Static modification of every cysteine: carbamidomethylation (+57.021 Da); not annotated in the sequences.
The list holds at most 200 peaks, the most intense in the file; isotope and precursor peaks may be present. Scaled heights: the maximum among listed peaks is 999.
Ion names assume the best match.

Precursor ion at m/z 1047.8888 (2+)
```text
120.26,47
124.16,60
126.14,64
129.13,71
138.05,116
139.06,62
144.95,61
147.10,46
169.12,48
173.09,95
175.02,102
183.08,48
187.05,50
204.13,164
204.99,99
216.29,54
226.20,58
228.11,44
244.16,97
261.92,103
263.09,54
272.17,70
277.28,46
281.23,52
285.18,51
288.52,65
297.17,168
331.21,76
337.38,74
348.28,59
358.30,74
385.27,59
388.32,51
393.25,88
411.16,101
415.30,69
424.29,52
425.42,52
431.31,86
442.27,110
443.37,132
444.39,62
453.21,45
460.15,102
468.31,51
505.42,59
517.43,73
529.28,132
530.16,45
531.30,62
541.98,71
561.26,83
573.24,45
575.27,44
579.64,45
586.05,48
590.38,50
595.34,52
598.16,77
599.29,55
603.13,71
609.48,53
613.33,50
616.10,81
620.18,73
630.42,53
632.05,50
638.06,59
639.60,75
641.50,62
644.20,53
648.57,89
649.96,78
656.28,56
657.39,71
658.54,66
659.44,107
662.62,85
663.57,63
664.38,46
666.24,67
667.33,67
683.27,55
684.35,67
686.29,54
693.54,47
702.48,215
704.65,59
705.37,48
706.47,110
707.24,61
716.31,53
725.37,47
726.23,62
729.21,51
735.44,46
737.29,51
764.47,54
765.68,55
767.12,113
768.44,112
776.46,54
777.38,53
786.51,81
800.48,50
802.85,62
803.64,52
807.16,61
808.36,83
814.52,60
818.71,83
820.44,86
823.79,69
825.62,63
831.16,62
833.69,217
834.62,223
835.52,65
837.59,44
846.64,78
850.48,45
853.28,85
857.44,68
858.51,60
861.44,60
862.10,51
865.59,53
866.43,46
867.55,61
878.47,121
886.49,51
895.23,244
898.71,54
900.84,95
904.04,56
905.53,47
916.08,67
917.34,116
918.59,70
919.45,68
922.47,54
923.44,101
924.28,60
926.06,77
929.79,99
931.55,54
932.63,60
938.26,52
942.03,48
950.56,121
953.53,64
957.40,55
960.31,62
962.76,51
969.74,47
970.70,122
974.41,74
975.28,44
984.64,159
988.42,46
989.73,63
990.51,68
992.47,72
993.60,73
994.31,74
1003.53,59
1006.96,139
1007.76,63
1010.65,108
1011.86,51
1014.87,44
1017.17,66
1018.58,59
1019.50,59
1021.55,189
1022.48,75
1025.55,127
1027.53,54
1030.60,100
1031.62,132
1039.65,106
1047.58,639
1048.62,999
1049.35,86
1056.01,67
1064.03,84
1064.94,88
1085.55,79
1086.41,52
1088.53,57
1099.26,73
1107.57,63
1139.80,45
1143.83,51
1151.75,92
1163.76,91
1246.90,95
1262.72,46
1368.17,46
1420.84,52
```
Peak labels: 297.17 is y2; 529.28 is b5-H2O; 917.34 is y10; 442.27 is b4-H2O; 460.15 is b4; 411.16 is y4; 923.44 is b9; 1085.55 is y12; 926.06 is y20^2; 992.47 is b10-H2O; 1107.57 is b11; 924.28 is b9 iso1; 656.28 is y7; 1086.41 is y12 iso1; 988.42 is y11
Candidates, best first:
* EDKSSDSSSSPAGGM(ox)GGMGGMM(ox) (prob. 40%)
* EDKSSDSSSSPAGGMGGM(ox)GGMM(ox) (prob. 25%)
* EDKSSDSSSSPAGGM(ox)GGMGGM(ox)M (prob. 15%)
* EDKSSDSSSSPAGGMGGM(ox)GGM(ox)M (prob. 10%)
Protein: Chaperonin GroEL (groEL, P25750)
Protein positions: 527-548

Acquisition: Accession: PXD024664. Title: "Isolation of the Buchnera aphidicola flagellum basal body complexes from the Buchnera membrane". Origin (species): Buchnera aphidicola str. APS (Acyrthosiphon pisum). Recorded for this sample: strain: APS (symbiont of Acyrthosiphon pisum); material: Buchnera cells isolated from pea aphids; host: Acyrthosiphon pisum line LSR1, 4th instar. Protein digestion was performed with trypsin. Mass spectrometer: Orbitrap Fusion. Fragment masses are of low resolution, good to about 0.5 m/z.